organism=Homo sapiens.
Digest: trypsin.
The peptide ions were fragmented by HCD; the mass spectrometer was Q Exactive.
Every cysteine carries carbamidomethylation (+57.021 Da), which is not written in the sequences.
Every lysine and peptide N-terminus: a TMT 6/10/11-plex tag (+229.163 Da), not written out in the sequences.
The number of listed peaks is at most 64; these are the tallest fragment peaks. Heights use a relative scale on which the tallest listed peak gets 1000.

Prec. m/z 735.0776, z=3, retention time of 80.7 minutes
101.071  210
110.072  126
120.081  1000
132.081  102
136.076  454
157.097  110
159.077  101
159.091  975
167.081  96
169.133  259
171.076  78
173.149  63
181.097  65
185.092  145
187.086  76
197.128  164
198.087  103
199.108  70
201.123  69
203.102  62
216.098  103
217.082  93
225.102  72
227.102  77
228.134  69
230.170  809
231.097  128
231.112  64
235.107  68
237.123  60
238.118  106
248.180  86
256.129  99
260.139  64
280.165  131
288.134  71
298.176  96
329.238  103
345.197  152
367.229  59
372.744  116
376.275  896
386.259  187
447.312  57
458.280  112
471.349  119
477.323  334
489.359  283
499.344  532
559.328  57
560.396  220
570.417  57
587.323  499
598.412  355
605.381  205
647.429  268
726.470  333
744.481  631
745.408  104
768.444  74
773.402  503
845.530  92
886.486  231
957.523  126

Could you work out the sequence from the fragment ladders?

The neutral mass is 2202.211 Da for the 3+ precursor at m/z 735.0776.

y series from the C-terminal end, starting value H2O + H+ (19.018):
y1 376.275: +357.257 = K(+229.16)
y2 489.359: +113.084 = L/I
y3 560.396: +71.037 = A
y4 647.429: +87.033 = S
y5 744.481: +97.052 = P
y6 845.530: +101.049 = T
What remains between the final y ion and the whole peptide (MH+)? 1357.69 = a gap (residues unknown)

Starting from a proton (1.007), the b series reads from the N-terminus:
b1 345.197: +344.190 = perhaps D, after taking off the terminal +229.16
b2 458.280: +113.083 = L/I
b3 587.323: +129.043 = E
b4 773.402: +186.079 = W
b5 886.486: +113.084 = L/I
b6 957.523: +71.037 = A

Given the precursor mass, the b ion at 957.523 and the y ion at 845.530 break bonds that are 401.17 apart: a gap (residues unknown)

Combined: <gap 344.190>LEWLA<gap 401.17>TPSALK. These steps give only the mass of each gap. L stands for leucine or isoleucine, which have the same mass.

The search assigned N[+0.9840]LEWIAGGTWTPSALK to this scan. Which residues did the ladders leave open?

- [+229.1629]-N[+0.9840]: calculated 344.190, observed 344.190
- GGTW: calculated 401.170, observed 401.17
Total: 2202.209 Da calculated, 2202.211 Da from the precursor.

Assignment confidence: near certain
Identified fragments:
PS-CO internal 157.097
GT internal 159.077
imm. W 159.091
PS-H2O internal 167.081
TP-H2O internal 181.097
PS internal 185.092
GGT-H2O internal 198.087
TP internal 199.108
GGT internal 216.098
whole tag 230.170
PSA-H2O internal 238.118
PSA internal 256.129
TW-CO internal 260.139
TW internal 288.134
b1 345.197
y5^2 372.744
y1 376.275
b2 458.280
y2-H2O 471.349
y2 489.359
a3 559.328
y3 560.396
b3 587.323
y4 647.429
y5-H2O 726.470
y5 744.481
a4 745.408
b4 773.402
y6 845.530
b5 886.486
b6 957.523